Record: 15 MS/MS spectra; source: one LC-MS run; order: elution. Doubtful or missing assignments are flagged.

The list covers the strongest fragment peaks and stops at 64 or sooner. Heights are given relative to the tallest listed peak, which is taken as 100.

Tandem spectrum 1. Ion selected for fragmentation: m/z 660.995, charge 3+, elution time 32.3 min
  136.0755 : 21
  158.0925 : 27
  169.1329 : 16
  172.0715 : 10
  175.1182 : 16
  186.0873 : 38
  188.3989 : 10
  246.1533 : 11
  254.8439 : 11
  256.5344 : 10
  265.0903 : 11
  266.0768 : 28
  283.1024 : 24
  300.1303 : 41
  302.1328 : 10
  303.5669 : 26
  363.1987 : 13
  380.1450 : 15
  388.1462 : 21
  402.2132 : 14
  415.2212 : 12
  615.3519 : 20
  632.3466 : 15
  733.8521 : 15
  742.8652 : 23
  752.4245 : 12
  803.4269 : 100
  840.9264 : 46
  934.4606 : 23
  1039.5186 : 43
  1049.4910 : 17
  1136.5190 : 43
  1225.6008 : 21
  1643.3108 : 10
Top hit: NGQPVSTAWGTEHAQAVAR as its M+1 isotope
Match confidence: 99%
From protein: Nephrin (NPHS1, F1MPI1); Protein's organism: Bos taurus
Ion assignments:
y1-NH3	158.0925
b2	172.0715
y1	175.1182
y2	246.1533
b3-NH3	283.1024
b3	300.1303
y6	615.3519
y14-H2O++	733.8521
y14++	742.8652
y7	752.4245
y16++	840.9264
y10	1039.5186
y11	1225.6008

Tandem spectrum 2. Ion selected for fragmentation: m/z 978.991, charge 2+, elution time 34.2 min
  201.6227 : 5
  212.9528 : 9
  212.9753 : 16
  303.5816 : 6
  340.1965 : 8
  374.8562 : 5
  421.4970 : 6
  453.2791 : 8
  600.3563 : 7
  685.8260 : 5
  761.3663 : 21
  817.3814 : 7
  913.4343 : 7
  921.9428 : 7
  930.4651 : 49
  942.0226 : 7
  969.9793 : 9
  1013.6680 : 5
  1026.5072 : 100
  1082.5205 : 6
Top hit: IPNKFQSDPPAPSDDSIK as its M+1 isotope
Match confidence: 90%
Ion assignments:
int. PNK	340.1965
b4	453.2791
y7	761.3663
b8-NH3	913.4343
y17++	921.9428
b8	930.4651
parent-NH3++	969.9793
y10	1026.5072

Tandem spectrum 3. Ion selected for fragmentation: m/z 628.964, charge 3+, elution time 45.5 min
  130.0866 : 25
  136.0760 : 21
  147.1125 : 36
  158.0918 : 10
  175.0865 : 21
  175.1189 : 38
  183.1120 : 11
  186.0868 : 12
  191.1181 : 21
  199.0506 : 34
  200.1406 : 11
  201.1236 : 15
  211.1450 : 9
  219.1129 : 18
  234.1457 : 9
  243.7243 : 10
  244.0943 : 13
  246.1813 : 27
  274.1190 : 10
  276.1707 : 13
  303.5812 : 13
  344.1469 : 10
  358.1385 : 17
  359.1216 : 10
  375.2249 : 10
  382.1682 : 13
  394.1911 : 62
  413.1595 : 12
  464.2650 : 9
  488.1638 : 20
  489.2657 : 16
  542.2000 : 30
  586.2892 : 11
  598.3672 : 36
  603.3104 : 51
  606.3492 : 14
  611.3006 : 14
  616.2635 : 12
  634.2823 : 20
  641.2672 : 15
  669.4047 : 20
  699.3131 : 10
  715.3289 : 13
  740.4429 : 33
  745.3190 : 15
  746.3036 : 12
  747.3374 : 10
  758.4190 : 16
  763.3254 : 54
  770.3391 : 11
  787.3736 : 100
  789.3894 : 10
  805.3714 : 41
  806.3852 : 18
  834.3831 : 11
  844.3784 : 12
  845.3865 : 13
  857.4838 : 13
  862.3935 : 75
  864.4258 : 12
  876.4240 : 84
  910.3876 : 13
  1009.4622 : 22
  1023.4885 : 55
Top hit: FKNEDEVFAW(ox)NNEVK
Match confidence: 75%
Ion assignments:
y1-NH3	130.0866
y1	147.1125
int. FA-CO	191.1181
int. FA	219.1129
int. NE	244.0943
y2	246.1813
int. AW(ox)	274.1190
b2	276.1707
int. DEV	344.1469
int. NNE	358.1385
int. NED	359.1216
y3	375.2249
b6++	382.1682
y6-H2O++	394.1911
int. NEDE	488.1638
y4	489.2657
y5	603.3104
b5	634.2823
b6-H2O	745.3190
b6-NH3	746.3036
b6	763.3254
y6-H2O	787.3736
b7-H2O	844.3784
b7-H2O isotope	845.3865
b7	862.3935
y7	876.4240
b8	1009.4622
y8	1023.4885

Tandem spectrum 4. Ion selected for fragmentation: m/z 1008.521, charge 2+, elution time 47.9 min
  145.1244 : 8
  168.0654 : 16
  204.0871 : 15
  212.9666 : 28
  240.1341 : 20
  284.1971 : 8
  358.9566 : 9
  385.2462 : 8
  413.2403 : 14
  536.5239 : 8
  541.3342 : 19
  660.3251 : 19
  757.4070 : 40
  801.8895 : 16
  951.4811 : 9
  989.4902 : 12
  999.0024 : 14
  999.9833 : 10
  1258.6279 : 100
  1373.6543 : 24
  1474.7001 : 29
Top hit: LGIEKTDPATLTDEEINR as its M+1 isotope
Match confidence: 90%
From protein: C-1-tetrahydrofolate synthase, cytoplasmic (MTHFD1, A4FUD0); Protein's organism: Bos taurus
Ion assignments:
b3	284.1971
a4	385.2462
b4	413.2403
b5	541.3342
y5	660.3251
b7	757.4070
y17++	951.4811
y8	989.4902
y11	1258.6279
y12	1373.6543
y13	1474.7001

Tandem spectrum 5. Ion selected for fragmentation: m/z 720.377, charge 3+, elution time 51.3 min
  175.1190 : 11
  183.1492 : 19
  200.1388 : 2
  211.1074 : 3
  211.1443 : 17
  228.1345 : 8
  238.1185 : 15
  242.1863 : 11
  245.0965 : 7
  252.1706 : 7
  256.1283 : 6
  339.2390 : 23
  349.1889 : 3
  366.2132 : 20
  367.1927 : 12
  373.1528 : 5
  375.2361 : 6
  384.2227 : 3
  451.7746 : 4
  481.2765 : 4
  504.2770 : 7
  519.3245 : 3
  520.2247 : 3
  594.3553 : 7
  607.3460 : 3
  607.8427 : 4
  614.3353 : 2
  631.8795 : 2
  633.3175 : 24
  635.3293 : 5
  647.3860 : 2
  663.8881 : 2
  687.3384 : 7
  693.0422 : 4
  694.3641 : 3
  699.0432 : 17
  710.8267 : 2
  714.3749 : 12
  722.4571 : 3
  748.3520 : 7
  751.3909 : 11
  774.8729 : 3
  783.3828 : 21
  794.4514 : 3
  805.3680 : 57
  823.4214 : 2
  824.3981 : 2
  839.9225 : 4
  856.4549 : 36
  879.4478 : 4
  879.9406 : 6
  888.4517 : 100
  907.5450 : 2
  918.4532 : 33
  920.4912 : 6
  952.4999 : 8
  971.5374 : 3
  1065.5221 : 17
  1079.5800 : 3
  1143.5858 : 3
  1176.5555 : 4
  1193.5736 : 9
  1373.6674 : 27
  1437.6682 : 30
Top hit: (fo)-NLKPIKPM(ox)QFLGDEETVR
Match confidence: 75%
Ion assignments:
y1	175.1190
int. PI-CO	183.1492
int. PI	211.1443
a2	228.1345
b2-H2O	238.1185
int. LK	242.1863
int. PM(ox)	245.0965
b2	256.1283
int. LKP	339.2390
b3-H2O	366.2132
b3-NH3	367.1927
int. PM(ox)Q	373.1528
y3	375.2361
b3	384.2227
b4	481.2765
y4	504.2770
int. PM(ox)QF	520.2247
b5	594.3553
y5	633.3175
parent-CH4SO+++	699.0432
y12-NH3++	710.8267
parent-H2O+++	714.3749
b6	722.4571
y6	748.3520
y13-NH3++	774.8729
y13++	783.3828
y7	805.3680
y14++	839.9225
y15-CH4SO++	856.4549
y15-H2O++	879.4478
y15-NH3++	879.9406
y15++	888.4517
y8	918.4532
y16++	952.4999
y9	1065.5221
y10-NH3	1176.5555
y10	1193.5736
y12-CH4SO	1373.6674
y12	1437.6682

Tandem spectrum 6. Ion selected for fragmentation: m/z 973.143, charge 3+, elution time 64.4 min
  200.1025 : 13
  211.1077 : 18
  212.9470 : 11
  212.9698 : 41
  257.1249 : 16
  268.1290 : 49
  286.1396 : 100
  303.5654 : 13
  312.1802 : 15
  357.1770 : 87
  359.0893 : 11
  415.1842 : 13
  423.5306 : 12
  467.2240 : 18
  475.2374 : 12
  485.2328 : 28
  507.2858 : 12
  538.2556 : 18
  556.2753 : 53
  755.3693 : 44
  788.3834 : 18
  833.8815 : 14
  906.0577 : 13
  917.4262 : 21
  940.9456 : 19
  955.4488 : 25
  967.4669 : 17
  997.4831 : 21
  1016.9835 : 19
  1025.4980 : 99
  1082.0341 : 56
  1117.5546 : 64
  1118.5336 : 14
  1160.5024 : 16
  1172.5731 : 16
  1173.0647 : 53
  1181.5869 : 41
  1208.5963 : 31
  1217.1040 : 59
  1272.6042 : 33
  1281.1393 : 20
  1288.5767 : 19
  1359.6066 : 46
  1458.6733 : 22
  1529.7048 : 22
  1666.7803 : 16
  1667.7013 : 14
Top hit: (fo)-LSGAQAQALGLVNHAVAQNEEGNAAYHR
Match confidence: 90%
From protein: Enoyl-CoA hydratase domain-containing protein 2, mitochondrial (ECHDC2, Q2TBT3); Protein's organism: Bos taurus
Ion assignments:
int. AQ	200.1025
b2-H2O	211.1077
int. GAQ	257.1249
b3-H2O	268.1290
b3	286.1396
y2	312.1802
b4	357.1770
b5-H2O	467.2240
y3	475.2374
b5	485.2328
b6-H2O	538.2556
b6	556.2753
b8	755.3693
y7	788.3834
y15++	833.8815
y8	917.4262
parent-NH3+++	967.4669
y19-NH3++	1016.9835
y19++	1025.4980
y20++	1082.0341
y21++	1117.5546
y10	1160.5024
y22-H2O++	1172.5731
y22-NH3++	1173.0647
y22++	1181.5869
y23-NH3++	1208.5963
y23++	1217.1040
y24-NH3++	1272.6042
y24++	1281.1393
y11	1288.5767
y12	1359.6066
y13	1458.6733
y14	1529.7048
y15	1666.7803

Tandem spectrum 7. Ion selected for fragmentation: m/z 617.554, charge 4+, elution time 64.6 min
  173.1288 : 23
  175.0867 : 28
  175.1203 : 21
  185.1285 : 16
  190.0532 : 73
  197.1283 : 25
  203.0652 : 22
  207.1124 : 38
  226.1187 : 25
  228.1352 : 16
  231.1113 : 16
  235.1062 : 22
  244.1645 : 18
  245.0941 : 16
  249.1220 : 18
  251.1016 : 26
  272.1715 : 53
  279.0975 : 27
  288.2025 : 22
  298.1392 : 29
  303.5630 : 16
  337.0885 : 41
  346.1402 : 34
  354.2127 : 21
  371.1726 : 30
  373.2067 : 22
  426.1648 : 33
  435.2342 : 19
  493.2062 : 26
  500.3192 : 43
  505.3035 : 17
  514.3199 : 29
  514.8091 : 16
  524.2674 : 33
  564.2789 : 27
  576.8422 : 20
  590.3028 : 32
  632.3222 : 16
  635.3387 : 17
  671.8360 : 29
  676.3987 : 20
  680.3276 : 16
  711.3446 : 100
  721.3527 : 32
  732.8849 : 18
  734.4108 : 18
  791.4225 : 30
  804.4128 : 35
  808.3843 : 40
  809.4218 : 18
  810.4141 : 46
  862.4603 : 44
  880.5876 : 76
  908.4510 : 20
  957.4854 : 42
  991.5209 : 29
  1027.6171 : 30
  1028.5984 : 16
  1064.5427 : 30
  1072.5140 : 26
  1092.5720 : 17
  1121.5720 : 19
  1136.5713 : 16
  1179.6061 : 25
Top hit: EFSFVQLSDAYSTGSSLM(ox)PQKK as its M+1 isotope
Match confidence: 90%
From protein: Argininosuccinate lyase (ASL, Q3SZJ0); Protein's organism: Bos taurus
Ion assignments:
a2	249.1220
b3-H2O	346.1402
b4-H2O	493.2062
y4	500.3192
y11++	590.3028
y12++	671.8360
y15++	808.3843
y9	991.5209
y10	1092.5720
y11	1179.6061

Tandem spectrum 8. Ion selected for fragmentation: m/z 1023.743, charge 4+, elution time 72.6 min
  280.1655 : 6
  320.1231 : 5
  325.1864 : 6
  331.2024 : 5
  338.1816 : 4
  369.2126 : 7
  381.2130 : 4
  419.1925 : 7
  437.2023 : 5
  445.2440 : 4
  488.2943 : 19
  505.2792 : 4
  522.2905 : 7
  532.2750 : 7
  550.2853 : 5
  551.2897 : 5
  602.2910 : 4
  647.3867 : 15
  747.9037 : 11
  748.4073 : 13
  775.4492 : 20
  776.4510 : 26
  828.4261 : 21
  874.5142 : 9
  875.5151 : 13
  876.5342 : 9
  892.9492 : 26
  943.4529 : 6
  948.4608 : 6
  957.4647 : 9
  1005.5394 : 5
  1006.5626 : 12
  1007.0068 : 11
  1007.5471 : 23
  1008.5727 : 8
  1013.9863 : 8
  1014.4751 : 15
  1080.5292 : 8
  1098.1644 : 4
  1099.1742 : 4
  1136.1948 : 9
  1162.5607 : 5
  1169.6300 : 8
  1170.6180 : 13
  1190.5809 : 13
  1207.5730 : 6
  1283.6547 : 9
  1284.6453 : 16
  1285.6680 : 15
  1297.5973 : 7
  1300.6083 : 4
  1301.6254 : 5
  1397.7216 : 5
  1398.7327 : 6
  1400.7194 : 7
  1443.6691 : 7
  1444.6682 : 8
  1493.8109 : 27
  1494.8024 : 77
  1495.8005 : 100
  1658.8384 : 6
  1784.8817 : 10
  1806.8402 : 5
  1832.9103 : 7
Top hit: SSPSLTILAGGHC(pam)DDSVGYFVEPC(pam)IVETKDPQDPIMK as its M+1 isotope
Match confidence: 90%
From protein: Delta-1-pyrroline-5-carboxylate dehydrogenase, mitochondrial (ALDH4A1, A7YWE4); Protein's organism: Bos taurus
Ion assignments:
y4	488.2943
y13+++	505.2792
y13-H2O++	748.4073
y7	828.4261
y15++	892.9492
y8	943.4529
y16-H2O++	948.4608
y16++	957.4647
y17++	1007.0068
y18++	1080.5292
y29+++	1098.1644
y20++	1190.5809
y22++	1283.6547
y11	1301.6254
y12	1400.7194
y13-H2O	1495.8005
y15	1784.8817

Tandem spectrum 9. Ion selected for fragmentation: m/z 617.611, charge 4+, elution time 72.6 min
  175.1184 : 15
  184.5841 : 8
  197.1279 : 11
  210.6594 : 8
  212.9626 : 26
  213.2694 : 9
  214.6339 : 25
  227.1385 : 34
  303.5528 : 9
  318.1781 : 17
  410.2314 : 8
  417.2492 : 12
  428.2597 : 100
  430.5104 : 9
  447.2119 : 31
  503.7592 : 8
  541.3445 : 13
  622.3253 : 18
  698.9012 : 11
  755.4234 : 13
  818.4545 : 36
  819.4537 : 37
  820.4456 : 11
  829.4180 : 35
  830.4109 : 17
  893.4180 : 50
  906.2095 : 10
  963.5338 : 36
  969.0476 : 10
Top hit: GLFVIDGKGVLRQVTINDLPVGR as its M+1 isotope
Match confidence: 90%
From protein: Peroxiredoxin-2 (PRDX2, Q9BGI3); Protein's organism: Bos taurus
Ion assignments:
y1	175.1184
y4++	214.6339
b3	318.1781
b4	417.2492
y4	428.2597
y5	541.3445
b18++	963.5338
y18++	969.0476

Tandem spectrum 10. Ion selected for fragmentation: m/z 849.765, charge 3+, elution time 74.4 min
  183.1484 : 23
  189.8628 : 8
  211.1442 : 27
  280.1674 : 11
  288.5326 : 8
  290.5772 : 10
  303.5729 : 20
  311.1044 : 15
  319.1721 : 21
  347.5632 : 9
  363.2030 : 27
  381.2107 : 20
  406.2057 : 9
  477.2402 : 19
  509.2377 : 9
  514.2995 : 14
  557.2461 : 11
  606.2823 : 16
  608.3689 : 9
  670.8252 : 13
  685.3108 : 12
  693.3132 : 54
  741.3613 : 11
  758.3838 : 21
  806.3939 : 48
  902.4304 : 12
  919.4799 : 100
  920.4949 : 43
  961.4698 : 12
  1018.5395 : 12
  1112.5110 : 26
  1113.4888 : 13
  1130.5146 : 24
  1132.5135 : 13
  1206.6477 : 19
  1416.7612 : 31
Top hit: YM(ox)VFQTTGSVPISTVIISEASGSR as its M+1 isotope
Match confidence: 99%
From protein: Ketohexokinase (Fructokinase) (KHK, Q0II75); Protein's organism: Bos taurus
Ion assignments:
int. PI-CO	183.1484
int. PI	211.1442
b2	311.1044
y3	319.1721
y4	406.2057
y5	477.2402
b4	557.2461
y6	606.2823
y7	693.3132
y8	806.3939
y9	919.4799
y10	1018.5395
b10-H2O	1112.5110
b10-NH3	1113.4888
b10	1130.5146
y14	1416.7612

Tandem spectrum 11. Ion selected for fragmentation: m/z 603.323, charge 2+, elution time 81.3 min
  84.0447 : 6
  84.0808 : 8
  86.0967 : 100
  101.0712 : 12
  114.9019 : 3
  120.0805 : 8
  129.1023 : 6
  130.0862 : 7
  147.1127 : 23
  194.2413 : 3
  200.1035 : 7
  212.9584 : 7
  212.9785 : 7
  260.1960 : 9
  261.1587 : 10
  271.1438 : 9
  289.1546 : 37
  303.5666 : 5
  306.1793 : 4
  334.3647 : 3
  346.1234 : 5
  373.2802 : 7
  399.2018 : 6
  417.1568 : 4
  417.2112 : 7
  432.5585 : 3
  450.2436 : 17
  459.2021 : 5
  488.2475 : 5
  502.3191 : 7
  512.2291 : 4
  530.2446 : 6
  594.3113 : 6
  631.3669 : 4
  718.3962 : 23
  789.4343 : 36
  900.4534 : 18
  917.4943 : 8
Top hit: (fo)-FLQASEELLK
Match confidence: 75%
Ion assignments:
immonium E-H2O	84.0447
immonium K-NH3	84.0808
immonium L/I	86.0967
immonium Q	101.0712
immonium F	120.0805
y1-H2O	129.1023
y1-NH3	130.0862
y1	147.1127
int. QA	200.1035
y2	260.1960
a2	261.1587
b2-H2O	271.1438
b2	289.1546
int. SEE	346.1234
y3	373.2802
b3-H2O	399.2018
b3	417.2112
y8-H2O++	450.2436
b4	488.2475
y4	502.3191
parent-H2O++	594.3113
y5	631.3669
y6	718.3962
y7	789.4343
y8	917.4943

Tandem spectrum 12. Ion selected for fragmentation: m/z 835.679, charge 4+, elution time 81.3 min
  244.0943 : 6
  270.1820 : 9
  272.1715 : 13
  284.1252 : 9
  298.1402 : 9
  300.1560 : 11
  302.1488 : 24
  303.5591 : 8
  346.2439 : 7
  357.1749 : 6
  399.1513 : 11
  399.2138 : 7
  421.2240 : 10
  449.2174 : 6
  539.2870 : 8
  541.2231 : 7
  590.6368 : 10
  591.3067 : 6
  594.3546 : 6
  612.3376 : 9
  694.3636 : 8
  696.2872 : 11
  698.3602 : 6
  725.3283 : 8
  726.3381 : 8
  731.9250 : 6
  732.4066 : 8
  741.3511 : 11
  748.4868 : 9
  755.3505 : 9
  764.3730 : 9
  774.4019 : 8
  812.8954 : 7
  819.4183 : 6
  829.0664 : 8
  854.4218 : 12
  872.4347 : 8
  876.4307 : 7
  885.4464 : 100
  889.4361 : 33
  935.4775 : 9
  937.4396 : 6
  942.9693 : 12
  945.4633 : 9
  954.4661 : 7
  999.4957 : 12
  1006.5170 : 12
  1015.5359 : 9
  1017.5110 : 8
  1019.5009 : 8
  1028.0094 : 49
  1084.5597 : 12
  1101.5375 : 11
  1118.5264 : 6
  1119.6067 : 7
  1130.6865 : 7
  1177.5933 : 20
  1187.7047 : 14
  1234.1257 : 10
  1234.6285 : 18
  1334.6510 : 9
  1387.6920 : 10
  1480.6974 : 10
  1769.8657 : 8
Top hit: SVEDAGITVIGELGLDPGLDHMLAMETIDKAK as its M+1 isotope
Match confidence: 90%
From protein: Alpha-aminoadipic semialdehyde synthase, mitochondrial (AASS, A8E657); Protein's organism: Bos taurus
Ion assignments:
int. DAG	244.0943
int. VIG	270.1820
b3-H2O	298.1402
int. IGE	300.1560
y3	346.2439
int. DAGI	357.1749
y14+++	539.2870
b6-H2O	541.2231
y16+++	590.6368
y12++	694.3636
b8-H2O	755.3505
b9-H2O	854.4218
b9	872.4347
y16-H2O++	876.4307
y16++	885.4464
y8	935.4775
y17++	942.9693
y18++	999.4957
y9	1006.5170
y19-NH3++	1019.5009
y19++	1028.0094
y20++	1084.5597
b22-H2O++	1101.5375
y10	1119.6067
y22++	1177.5933
y23++	1234.1257
y23++ isotope	1234.6285
y12	1387.6920
y16	1769.8657

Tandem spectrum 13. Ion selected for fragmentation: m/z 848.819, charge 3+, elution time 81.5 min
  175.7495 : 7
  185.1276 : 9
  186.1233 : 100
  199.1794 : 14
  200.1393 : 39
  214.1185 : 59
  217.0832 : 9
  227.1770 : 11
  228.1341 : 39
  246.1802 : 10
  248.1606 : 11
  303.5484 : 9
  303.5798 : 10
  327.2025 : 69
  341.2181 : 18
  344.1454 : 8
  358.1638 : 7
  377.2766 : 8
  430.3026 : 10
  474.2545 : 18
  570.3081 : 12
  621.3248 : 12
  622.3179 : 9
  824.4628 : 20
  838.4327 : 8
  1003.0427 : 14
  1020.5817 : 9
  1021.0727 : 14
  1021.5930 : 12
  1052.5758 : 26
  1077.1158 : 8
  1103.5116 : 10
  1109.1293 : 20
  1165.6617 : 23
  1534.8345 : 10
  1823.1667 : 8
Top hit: NVLIVEDIIDTGKTM(ox)QTLLALVK as its M+1 isotope
Match confidence: 90%
Ion assignments:
int. LA	185.1276
a2	186.1233
b2	214.1185
int. DT	217.0832
y2	246.1802
b3	327.2025
int. VED	344.1454
y4	430.3026
y15++	824.4628
y18++	1003.0427
y19-CH4SO++	1020.5817
y19++	1052.5758
y20-CH4SO++	1077.1158
y20++	1109.1293
y21++	1165.6617
y14	1534.8345

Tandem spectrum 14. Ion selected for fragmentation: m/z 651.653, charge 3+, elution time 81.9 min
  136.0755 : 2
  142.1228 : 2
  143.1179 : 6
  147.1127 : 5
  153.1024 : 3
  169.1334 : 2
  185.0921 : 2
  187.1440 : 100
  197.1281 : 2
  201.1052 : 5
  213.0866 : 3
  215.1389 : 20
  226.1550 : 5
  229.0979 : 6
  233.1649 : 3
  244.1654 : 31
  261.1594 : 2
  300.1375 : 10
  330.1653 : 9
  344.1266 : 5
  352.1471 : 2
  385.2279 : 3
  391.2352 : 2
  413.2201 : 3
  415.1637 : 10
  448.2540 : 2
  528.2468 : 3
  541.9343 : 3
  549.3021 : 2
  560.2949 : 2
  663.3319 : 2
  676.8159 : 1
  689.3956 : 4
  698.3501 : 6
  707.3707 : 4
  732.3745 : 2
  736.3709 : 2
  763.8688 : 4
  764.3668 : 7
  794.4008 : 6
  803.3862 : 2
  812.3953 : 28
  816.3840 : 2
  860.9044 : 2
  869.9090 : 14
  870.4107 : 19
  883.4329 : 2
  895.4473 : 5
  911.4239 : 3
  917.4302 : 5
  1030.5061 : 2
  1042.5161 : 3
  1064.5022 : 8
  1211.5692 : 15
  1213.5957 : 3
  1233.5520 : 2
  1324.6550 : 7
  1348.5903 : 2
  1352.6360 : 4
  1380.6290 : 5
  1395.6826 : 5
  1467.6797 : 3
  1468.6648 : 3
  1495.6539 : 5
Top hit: unassigned

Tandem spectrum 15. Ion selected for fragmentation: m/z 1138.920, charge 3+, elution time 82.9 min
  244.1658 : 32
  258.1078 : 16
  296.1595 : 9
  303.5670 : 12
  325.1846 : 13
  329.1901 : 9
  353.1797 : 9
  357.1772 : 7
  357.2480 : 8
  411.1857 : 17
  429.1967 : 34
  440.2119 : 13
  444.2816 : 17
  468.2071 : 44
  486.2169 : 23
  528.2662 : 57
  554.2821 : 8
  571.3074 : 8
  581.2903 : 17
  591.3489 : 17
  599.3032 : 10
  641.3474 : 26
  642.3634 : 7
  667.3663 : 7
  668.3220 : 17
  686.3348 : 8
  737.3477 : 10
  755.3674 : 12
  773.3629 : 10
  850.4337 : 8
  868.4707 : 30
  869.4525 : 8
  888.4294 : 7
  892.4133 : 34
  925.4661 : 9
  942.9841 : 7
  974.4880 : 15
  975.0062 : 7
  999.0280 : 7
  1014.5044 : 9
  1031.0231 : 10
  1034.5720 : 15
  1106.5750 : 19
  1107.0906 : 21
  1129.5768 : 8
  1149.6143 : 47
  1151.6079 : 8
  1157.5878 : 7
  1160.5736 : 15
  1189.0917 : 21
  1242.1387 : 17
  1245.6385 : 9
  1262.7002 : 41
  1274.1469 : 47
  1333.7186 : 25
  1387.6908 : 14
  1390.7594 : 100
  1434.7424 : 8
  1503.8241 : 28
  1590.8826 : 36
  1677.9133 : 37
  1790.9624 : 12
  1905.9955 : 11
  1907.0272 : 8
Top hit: (fo)-AITDVINIGIGGSDLGPLM(ox)VTEALKPYSSEGPR
Match confidence: 35%
Ion assignments:
b3-H2O	296.1595
y3	329.1901
b4-H2O	411.1857
b4	429.1967
b5	528.2662
b6	641.3474
b8	868.4707
y8	892.4133
y18++	974.4880
y19++	1031.0231
y22++	1160.5736
y23++	1189.0917
y25-CH4SO++	1242.1387
y24++	1245.6385
y25++	1274.1469
y27++	1387.6908
y13	1434.7424

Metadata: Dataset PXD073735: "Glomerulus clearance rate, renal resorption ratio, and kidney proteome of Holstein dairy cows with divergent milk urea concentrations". The sample is from Bos taurus. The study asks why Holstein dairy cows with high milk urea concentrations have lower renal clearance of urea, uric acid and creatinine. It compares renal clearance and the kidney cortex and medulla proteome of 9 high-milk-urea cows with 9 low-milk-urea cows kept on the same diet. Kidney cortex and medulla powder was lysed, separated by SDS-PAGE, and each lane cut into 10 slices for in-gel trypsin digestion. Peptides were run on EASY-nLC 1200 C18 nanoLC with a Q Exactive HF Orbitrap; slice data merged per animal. The digest was prepared with trypsin. These spectra were measured on Q Exactive HF.